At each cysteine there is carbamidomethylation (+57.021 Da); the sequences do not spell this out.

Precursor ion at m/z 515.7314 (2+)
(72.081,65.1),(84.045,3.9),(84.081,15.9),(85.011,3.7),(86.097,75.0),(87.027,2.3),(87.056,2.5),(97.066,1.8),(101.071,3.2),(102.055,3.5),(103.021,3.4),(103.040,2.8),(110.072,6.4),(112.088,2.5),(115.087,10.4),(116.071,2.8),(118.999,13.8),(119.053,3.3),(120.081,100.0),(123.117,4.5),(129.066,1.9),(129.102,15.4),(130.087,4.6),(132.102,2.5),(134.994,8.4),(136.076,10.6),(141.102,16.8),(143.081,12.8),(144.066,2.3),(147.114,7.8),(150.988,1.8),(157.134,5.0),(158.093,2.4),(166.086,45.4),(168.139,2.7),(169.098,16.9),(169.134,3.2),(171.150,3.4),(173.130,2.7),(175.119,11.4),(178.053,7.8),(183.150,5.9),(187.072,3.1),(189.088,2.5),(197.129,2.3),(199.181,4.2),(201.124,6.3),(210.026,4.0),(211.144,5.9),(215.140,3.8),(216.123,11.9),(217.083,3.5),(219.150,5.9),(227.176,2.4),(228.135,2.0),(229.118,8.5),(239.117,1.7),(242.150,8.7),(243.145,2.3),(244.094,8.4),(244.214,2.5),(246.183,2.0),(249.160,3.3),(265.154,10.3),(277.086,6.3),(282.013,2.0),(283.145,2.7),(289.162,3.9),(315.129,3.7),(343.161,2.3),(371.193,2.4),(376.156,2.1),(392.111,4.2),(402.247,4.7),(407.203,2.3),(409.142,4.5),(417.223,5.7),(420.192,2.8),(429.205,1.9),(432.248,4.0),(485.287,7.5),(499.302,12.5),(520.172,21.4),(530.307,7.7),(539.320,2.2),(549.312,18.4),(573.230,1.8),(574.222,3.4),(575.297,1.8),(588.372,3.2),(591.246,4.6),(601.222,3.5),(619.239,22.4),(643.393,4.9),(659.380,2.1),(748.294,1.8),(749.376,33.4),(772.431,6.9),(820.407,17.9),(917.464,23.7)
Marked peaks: 166.086: y1, 265.154: y2, 277.086: b2, 392.111: b3, 520.172: b4, 619.239: b5, 601.222: b5-H2O, 748.294: b6-H2O, 591.246: a5, 343.161: internal DQV, 72.081: immonium V, 84.045: immonium E-H2O, 101.071: immonium Q, 102.055: immonium E, 120.081: immonium F
Matches:
  M[Oxidation]EDQVFVF (99%)
Calculated monoisotopic mass: 1029.4477 Da
Precursor mass error: +0.5 ppm
Explained intensity: 34%
Taxon: Saccharomyces cerevisiae
Measured neutral mass: 1029.448 Da
Residues whose order the peaks leave open: M1-E2

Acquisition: The study's record names Chlamydomonas reinhardtii and Saccharomyces cerevisiae. Sample conditions: material: cell lysate; medium: full medium with 2% glucose; extract: GFP-Trap co-immunoprecipitation, on-bead tryptic digest. Enzymatic digestion was performed using trypsin. Source instrument: Q Exactive HF. Multiply charged fragments may be listed at their singly charged m/z, since the data were charge-deconvoluted.